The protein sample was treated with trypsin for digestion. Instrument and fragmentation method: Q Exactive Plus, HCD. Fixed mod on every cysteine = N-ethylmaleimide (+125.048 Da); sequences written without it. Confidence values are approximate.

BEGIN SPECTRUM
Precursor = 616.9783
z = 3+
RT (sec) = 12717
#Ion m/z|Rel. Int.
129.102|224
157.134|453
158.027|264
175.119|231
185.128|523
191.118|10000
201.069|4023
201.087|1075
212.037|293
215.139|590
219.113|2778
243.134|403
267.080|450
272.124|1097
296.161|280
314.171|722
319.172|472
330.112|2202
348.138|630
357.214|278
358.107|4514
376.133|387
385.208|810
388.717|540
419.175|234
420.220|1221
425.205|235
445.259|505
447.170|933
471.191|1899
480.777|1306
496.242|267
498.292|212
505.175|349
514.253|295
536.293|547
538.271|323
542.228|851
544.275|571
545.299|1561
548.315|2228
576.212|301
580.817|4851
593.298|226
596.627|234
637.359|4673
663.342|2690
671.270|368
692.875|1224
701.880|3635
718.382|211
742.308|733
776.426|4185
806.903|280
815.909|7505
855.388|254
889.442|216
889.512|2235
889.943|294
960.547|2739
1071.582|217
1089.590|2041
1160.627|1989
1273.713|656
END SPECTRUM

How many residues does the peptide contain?
The peptide has 16 residues.

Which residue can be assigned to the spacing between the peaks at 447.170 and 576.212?
Peak-to-peak difference 129.042; matches glutamate (E), residue mass 129.043.

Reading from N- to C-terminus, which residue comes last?
Arginine, written R.

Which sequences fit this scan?
AFCELAEAILDKTSGR [firm]

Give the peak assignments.
m/z 175.119: y1
m/z 319.172: y3
m/z 420.220: y4
m/z 548.315: y5
m/z 663.342: y6
m/z 776.426: y7
m/z 388.717: y7^2+
m/z 889.512: y8
m/z 445.259: y8^2+
m/z 960.547: y9
m/z 480.777: y9^2+
m/z 1089.590: y10
m/z 545.299: y10^2+
m/z 1160.627: y11
m/z 580.817: y11^2+
m/z 1273.713: y12
m/z 637.359: y12^2+
m/z 701.880: y13^2+
m/z 815.909: y14^2+
m/z 544.275: y14^3+
m/z 889.442: y15^2+
m/z 593.298: y15^3+
m/z 219.113: b2
m/z 447.170: b3
m/z 576.212: b4
m/z 1071.582: y10-H2O
m/z 536.293: y10-H2O^2+
m/z 692.875: y13-H2O^2+
m/z 806.903: y14-H2O^2+
m/z 191.118: a2
m/z 419.175: a3
m/z 157.134: internal-LA-CO
m/z 185.128: internal-LA
m/z 201.087: internal-AE
m/z 215.139: internal-EL-CO
m/z 243.134: internal-EL
m/z 272.124: internal-AEA
m/z 296.161: internal-ELA-H2O
m/z 314.171: internal-ELA
m/z 330.112: internal-CE-CO
m/z 348.138: internal-FC-CO
m/z 357.214: internal-LDK
m/z 358.107: internal-CE
m/z 376.133: internal-FC
m/z 385.208: internal-LAEA
m/z 471.191: internal-CEL
m/z 505.175: internal-FCE
m/z 542.228: internal-CELA
m/z 889.943: y15^2+ iso1